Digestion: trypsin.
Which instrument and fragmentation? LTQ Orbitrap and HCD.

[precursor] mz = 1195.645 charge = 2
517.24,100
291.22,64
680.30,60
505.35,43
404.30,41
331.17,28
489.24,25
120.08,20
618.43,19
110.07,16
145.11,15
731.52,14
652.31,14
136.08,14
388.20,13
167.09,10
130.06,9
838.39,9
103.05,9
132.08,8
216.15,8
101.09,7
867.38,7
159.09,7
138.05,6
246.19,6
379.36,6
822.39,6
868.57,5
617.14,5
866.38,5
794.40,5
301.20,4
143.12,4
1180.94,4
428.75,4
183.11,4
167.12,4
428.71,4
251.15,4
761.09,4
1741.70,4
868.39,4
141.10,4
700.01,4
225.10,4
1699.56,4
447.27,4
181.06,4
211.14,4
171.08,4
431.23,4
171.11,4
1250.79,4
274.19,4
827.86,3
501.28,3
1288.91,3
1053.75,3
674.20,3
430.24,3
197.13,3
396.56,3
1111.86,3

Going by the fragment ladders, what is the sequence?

For precursor m/z 1195.645 and charge 2+: neutral mass 2389.275 Da.

Reading from the C-terminal end, the y series starts at water plus a proton (19.018):
y1 291.22: +272.20 = K(+144.10)
y2 404.30: +113.08 = L/I
y3 505.35: +101.05 = T
y4 618.43: +113.08 = L/I
y5 731.52: +113.09 = L/I
y6 868.57: +137.05 = H
Remainder from the last y ion to MH+: 1521.71 = a stretch of undetermined residues

b series, N-terminal end first, starting from the mass of a proton (1.007):
b1 216.15: +215.14 = A with the terminal +144.10
b2 331.17: +115.02 = D
b3 388.20: +57.03 = G
b4 517.24: +129.04 = E
b5 680.30: +163.06 = Y
b6 866.38: +186.08 = W

Between the cleavages of b 866.38 and y 868.57, by the precursor mass: 656.34 = a stretch of undetermined residues

What the steps support is (+144.10)-ADGEYW[gap 656.34]HLLTLK(+144.10); they leave the rest open. Any L could be I.

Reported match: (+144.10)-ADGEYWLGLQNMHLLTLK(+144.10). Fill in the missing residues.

656.34 = LGLQNM (calculated 656.332)
The whole peptide comes to 2389.271 Da, against 2389.275 measured.

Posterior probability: 99%
Matched peaks: 110.07 = imm H | 136.08 = imm Y | 143.12 = internal LG-28 | 145.11 = cleaved tag | 159.09 = imm W | 171.11 = internal LG | 216.15 = b1 | 251.15 = internal HL | 274.19 = y1-17 | 291.22 = y1 | 331.17 = b2 | 388.20 = b3 | 404.30 = y2 | 489.24 = a4 | 505.35 = y3 | 517.24 = b4 | 618.43 = y4 | 652.31 = a5 | 680.30 = b5 | 731.52 = y5 | 838.39 = a6 | 866.38 = b6 | 868.57 = y6